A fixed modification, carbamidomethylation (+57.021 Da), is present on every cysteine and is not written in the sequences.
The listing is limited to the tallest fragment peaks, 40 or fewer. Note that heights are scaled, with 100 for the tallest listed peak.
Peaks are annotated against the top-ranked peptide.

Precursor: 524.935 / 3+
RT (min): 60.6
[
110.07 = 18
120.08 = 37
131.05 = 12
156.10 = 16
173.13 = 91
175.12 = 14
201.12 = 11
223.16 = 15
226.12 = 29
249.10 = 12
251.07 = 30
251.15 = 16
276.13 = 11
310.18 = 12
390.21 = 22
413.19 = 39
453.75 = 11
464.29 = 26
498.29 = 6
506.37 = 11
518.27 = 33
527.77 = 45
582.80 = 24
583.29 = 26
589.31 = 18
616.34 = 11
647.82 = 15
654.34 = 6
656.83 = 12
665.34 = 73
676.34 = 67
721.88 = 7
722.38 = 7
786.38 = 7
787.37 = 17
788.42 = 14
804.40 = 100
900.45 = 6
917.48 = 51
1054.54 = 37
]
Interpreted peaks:
y(1) +R: 175.12
y(3) +SQ: 390.21
y(4) +Q: 518.27
y(5) +A: 589.31
y(6) +S: 676.34
y(7) +Q: 804.40
y(8) +I: 917.48
y(9) +H: 1054.54
y(9)^2: 527.77
y(11)^2 +FQ: 665.34
y(12)^2 +I: 721.88
b(1) +[Carbamyl]-S: 131.05
y(7)-H2O: 786.38
y(7)-NH3: 787.37
y(8)-NH3: 900.45
y(10)-H2O^2: 582.80
y(11)-NH3^2: 656.83
b(2)-H2O: 226.12
b(10)-H2O^2: 583.29
internal HI-CO: 223.16
internal HI: 251.15
internal FQ: 276.13
internal FQH: 413.19
immonium H: 110.07
immonium F: 120.08
y(12)^2 iso1: 722.38
Top candidate: [Carbamyl]-SIFQHIQSAQSQR
Estimated confidence: 0.99
Other candidates: none close
PTMs: carbamylation on the N-terminus
Calculated mass: 1571.7805 Da
Cleavages seen: 10 of 12
Protein: Thyroid hormone receptor-associated protein 3 (THRAP3, Q9Y2W1)
Protein's organism: Homo sapiens
Measured neutral mass: 1571.783 Da
Stretches of unproven order: F3-Q4, S11-Q12

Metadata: This one is from Homo sapiens. The sample: strain: U2OS; treatment: hydroxyurea; time: 2 h; extract: His10-SUMO-2 conjugate purification (denaturing). Digestion was done with trypsin. Spectra were acquired by HCD fragmentation.